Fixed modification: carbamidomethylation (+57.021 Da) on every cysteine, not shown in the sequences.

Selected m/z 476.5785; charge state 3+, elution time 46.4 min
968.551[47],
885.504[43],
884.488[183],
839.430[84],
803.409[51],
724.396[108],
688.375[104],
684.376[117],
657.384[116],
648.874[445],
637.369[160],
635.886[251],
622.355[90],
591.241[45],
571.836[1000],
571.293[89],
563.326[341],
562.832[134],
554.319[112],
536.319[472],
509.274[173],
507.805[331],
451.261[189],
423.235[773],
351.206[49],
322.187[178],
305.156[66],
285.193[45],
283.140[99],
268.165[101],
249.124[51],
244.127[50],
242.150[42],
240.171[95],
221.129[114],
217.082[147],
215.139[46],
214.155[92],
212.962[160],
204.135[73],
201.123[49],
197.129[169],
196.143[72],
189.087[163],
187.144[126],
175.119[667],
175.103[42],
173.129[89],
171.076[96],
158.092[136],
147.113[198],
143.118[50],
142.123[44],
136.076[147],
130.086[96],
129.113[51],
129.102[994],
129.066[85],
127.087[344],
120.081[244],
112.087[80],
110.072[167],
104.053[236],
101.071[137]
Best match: IKDTMDSTLTFR - 98%
Chemical formula: C61H102N16O21S; Theoretical neutral mass: 1426.7126 Da; Precursor mass error: +0.7 ppm; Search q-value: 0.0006; Protein match: Succinate dehydrogenase [ubiquinone] iron-sulfur subunit, mitochondrial (DPMN_124049, A0A9D4JRV0); Position in protein: 76-87; Taxon: Dreissena polymorpha; Residues the ladder does not order: I1-M5
Peak labels: M immonium = 104.053; R-NH3 immonium = 112.087; F immonium = 120.081; R immonium = 129.113; y1-NH3+ = 158.092; y1+ = 175.119; y2-NH3+ = 305.156; y2+ = 322.187; y3+ = 423.235; y4+ = 536.319; b5-H2O+ = 571.293; y5+ = 637.369; y6+ = 724.396; y7+ = 839.430

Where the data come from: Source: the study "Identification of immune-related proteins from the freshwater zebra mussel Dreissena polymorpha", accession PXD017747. Species of origin: Dreissena polymorpha. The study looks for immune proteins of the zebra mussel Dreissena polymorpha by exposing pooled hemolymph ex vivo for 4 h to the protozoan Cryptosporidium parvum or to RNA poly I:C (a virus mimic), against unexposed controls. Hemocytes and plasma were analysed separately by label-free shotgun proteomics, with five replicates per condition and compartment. Digestion protease: trypsin. Acquired on Q Exactive HF.